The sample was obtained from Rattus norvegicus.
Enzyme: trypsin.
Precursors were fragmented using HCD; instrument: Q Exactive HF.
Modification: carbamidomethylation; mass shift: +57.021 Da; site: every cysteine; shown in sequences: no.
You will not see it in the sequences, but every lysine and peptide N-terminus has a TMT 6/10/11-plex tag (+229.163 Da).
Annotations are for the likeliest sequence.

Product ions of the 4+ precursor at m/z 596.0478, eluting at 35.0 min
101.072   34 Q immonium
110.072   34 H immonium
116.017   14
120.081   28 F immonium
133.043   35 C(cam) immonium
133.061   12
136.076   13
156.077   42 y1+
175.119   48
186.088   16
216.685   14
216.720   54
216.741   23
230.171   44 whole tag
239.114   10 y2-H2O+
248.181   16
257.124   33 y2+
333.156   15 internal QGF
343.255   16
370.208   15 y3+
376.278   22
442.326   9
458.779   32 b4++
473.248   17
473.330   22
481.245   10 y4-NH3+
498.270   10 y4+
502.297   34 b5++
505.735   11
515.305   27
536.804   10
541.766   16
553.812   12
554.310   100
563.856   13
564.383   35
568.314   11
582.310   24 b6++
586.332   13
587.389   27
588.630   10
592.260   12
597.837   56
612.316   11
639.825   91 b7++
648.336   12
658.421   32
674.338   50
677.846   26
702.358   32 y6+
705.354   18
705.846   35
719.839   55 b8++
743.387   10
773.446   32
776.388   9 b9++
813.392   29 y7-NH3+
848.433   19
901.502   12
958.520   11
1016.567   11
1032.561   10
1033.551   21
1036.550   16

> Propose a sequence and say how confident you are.
KEAESCDCLQGFQLTH, probability 99%

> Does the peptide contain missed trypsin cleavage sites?
Yes: after K1 (1 in all).

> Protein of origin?
Tubulin beta-4B chain (Tubb4b, Q6P9T8), residues 122 to 137; the same sequence is also encoded elsewhere (other genes: 3).

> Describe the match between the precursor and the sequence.
Expected m/z 596.0462; deviation +2.7 ppm.